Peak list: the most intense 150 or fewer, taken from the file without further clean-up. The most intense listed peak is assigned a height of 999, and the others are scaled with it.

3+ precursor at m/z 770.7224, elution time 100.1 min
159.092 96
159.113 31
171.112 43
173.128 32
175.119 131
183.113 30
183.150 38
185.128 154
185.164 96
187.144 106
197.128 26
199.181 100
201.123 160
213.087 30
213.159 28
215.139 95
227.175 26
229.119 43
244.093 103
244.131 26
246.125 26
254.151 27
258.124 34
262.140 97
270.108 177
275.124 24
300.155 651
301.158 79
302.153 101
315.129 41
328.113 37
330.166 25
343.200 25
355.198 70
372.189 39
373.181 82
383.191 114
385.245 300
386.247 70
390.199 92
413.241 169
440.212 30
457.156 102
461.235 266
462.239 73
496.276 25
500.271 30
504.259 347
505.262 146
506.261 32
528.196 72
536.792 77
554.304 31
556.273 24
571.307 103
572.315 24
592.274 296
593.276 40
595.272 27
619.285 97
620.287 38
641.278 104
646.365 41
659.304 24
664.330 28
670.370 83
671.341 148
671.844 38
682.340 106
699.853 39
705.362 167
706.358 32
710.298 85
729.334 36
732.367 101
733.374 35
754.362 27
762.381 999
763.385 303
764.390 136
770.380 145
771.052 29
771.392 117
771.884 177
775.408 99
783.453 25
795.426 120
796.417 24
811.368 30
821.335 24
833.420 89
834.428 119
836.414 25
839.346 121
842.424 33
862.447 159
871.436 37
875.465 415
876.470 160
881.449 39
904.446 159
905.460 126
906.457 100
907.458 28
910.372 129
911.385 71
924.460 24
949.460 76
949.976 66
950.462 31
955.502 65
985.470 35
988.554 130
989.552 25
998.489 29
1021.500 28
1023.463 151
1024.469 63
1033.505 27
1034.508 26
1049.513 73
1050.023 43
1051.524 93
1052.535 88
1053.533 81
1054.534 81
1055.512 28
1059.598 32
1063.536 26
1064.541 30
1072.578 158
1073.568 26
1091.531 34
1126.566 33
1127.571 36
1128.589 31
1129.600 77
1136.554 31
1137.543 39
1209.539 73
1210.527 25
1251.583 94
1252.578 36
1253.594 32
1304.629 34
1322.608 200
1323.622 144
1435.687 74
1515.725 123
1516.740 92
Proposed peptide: IADIPGDLPDDEALIGLMAQDK (confident, 99%)
PTMs: none; Molecular formula: C100H164N24O36S; Calculated monoisotopic mass: 2309.1461 Da; Mass error: -0.3 ppm; Explained intensity: 54%; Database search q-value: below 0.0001; Protein: 3-dehydroquinate synthase (aroB, A1B1J4); Position in protein: 309-330; Organism: Paracoccus denitrificans; Precursor neutral mass: 2309.145 Da
Fragment ions: 762.381 [y7], 300.155 [b3], 875.465 [y8], 763.385 [y7 13C], 385.245 [a4], 592.274 [y5], 461.235 [y4], 1322.608 [b13], 270.108 [PGD internal], 413.241 [b4], 705.362 [y6], 876.470 [y8 13C], 201.123 [DI-CO internal], 185.128 [b2], 1323.622 [b13 13C], 764.390 [y7 13C2], 988.554 [y9], 1515.725 [y14], 795.426 [b8], 383.191 [DIPG internal], 682.340 [b7], 641.278 [PDDEAL internal], 244.093 [QD internal], 457.156 [PDDE internal], 302.153 [GLM internal], 199.181 [LI-CO internal], 262.140 [y2], 1251.583 [b12], 1516.740 [y14 13C], 390.199 [y3], 373.181 [y7-NH3++], 301.158 [b3 13C], 949.460 [y18++], 1435.687 [b14], 462.239 [y4 13C], 528.196 [PDDEA internal], 386.247 [a4 13C], 229.119 [DI internal], 171.112 [IG internal], 315.129 [AQD internal], 593.276 [y5 13C], 372.189 [y3-H2O], 328.113 [PDD internal], 1252.578 [b12 13C], 706.358 [y6 13C], 1059.598 [y10], 213.087 [PD internal], 664.330 [b7-H2O], 595.272 [PGDLPD internal], 1063.536 [y20++], 244.131 [y2-H2O], 227.175 [LI internal], 989.552 [y9 13C]

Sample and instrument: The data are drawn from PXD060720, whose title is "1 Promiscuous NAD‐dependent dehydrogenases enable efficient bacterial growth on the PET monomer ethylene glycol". The origin of the sample is Paracoccus denitrificans SD1. Conditions of this sample: material: cells. enzyme=trypsin. The spectra come from Orbitrap Exploris 480, and fragmentation was by HCD.